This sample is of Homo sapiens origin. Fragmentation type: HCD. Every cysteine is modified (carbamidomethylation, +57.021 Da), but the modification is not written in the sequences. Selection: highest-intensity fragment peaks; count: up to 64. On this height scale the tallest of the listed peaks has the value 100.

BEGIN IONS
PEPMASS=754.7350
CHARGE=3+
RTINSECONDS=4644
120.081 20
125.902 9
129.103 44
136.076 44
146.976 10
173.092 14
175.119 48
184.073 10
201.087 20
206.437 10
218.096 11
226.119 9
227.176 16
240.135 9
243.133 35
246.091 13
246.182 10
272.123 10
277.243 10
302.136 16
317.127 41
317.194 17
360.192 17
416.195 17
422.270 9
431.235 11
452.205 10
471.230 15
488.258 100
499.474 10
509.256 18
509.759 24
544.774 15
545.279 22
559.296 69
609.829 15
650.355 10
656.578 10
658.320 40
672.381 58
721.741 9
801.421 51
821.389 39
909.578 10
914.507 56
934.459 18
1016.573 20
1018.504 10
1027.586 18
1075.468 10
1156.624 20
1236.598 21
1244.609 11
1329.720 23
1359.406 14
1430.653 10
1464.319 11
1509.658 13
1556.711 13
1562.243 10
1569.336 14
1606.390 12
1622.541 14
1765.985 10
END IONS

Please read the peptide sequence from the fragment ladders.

For precursor m/z 754.7350 and charge 3+: neutral mass 2261.183 Da.

The y series goes from the C-terminus, and its starting value is water plus a proton (19.018):
y1 175.119: +156.101 = R
y3 317.194: +142.075 = a mass that would fit A + A
y4 431.235: +114.041 = N
y5 488.258: +57.023 = G
y6 559.296: +71.038 = A
y7 672.381: +113.085 = L/I
y8 801.421: +129.040 = E
y9 914.507: +113.086 = L/I
y10 1027.586: +113.079 = L/I
y11 1156.624: +129.038 = E
MH+ minus the last y ion: 1105.57 = unidentified residues

b series, read from the N-terminus, starting from a proton (1.007):
b2 246.091: +245.084 = a gap (could be M + N, in either order)
b3 317.127: +71.036 = A
b4 416.195: +99.068 = V
b6 658.320: +242.125 = a gap (could be E + L/I, or K + N, in either order)
b7 821.389: +163.069 = Y
b8 934.459: +113.070 = L/I

Given the precursor mass, the b ion at 934.459 and the y ion at 1156.624 break bonds that are 172.11 apart: unidentified residues

The steps fix [gap 245.084]AV[gap 242.125]YL[gap 172.11]ELLELAGN[gap 142.075]R, where a mass stands for residues that they leave open. I and L are not distinguished.

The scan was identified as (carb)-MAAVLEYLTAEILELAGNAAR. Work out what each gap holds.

The gap of 245.084 is (carb)-MA, calculated 245.083.
The gap of 242.125 is LE, calculated 242.127.
The gap of 172.11 is TA, calculated 172.085.
The gap of 142.075 is AA, calculated 142.074.
Total: 2261.173 Da calculated, 2261.183 Da from the precursor.

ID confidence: 99%
Matched peaks: 136.076 immonium Y | 173.092 internal TA | 175.119 y1 | 201.087 internal AE | 218.096 a2 | 227.176 internal IL | 243.133 internal LE | 246.091 b2 | 302.136 internal TAE | 317.127 b3 | 317.194 y3 | 416.195 b4 | 431.235 y4 | 471.230 y5-NH3 | 488.258 y5 | 559.296 y6 | 658.320 b6 | 672.381 y7 | 801.421 y8 | 821.389 b7 | 914.507 y9 | 934.459 b8 | 1027.586 y10 | 1156.624 y11